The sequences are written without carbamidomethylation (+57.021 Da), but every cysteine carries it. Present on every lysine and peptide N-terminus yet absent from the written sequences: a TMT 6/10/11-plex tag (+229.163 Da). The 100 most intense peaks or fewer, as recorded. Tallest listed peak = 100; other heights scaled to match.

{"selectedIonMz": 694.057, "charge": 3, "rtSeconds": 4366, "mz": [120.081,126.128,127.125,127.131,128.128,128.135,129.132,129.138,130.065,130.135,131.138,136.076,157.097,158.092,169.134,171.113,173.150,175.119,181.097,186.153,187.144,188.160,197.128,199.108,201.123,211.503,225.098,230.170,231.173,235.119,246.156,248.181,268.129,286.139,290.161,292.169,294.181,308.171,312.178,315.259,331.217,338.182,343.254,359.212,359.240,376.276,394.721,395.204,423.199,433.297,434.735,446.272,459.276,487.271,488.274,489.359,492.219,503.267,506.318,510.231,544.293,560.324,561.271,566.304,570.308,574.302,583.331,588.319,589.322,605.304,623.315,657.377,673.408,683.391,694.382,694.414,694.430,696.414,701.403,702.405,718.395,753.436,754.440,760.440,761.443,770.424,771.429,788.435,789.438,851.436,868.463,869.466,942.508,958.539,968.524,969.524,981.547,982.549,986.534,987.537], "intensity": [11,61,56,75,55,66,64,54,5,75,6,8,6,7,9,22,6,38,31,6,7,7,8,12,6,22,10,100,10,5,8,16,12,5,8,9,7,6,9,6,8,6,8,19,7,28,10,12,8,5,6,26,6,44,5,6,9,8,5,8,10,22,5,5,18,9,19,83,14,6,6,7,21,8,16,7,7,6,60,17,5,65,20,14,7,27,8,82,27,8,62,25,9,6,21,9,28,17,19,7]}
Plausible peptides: {"EQTLSPTIIN[+0.9840]GLHSIAR": "99%"}
Mods: deamidation on N10 | Theoretical neutral mass: 2079.1527 Da | Explained intensity: 84% | Backbone bonds with an ion: 15 of 16 | Precursor neutral mass: 2079.149 Da | Order not shown by the fragments: P6-T7
Assignments: 175.119 = y1, 246.156 = y2, 359.240 = y3, 446.272 = y4, 583.331 = y5, 292.169 = y5²⁺, 696.414 = y6, 753.436 = y7, 868.463 = y8, 434.735 = y8²⁺, 981.547 = y9, 359.212 = b1, 487.271 = b2, 588.319 = b3, 701.403 = b4, 788.435 = b5, 986.534 = b7, 158.092 = y1-NH3, 566.304 = y5-NH3, 851.436 = y8-NH3, 570.308 = b3-H2O, 683.391 = b4-H2O, 770.424 = b5-H2O, 968.524 = b7-H2O, 331.217 = a1, 459.276 = a2, 560.324 = a3, 673.408 = a4, 760.440 = a5, 958.539 = a7, 171.113 = internal GL, 181.097 = internal PT-H2O, 199.108 = internal PT, 201.123 = internal LS, 225.098 = internal HS, 268.129 = internal SPT-H2O, 286.139 = internal SPT, 308.171 = internal GLH, 338.182 = internal LHS, 395.204 = internal GLHS, 423.199 = internal N[+0.9840]GLH, 230.170 = whole tag, 126.128 = reporter, 127.125 = reporter, 127.131 = reporter, 128.128 = reporter, 128.135 = reporter, 129.132 = reporter, 129.138 = reporter, 130.135 = reporter, 131.138 = reporter, 231.173 = whole tag 13C, 488.274 = b2 13C, 589.322 = b3 13C, 702.405 = b4 13C, 754.440 = y7 13C, 761.443 = a5 13C, 771.429 = b5-H2O 13C, 789.438 = b5 13C, 869.466 = y8 13C, 969.524 = b7-H2O 13C, 982.549 = y9 13C, 987.537 = b7 13C

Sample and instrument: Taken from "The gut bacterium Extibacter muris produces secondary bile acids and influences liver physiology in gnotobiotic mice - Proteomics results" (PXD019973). The biological source of the sample is Mus musculus. Conditions of this sample: material: liver. Digest: trypsin. Run on Q Exactive HF.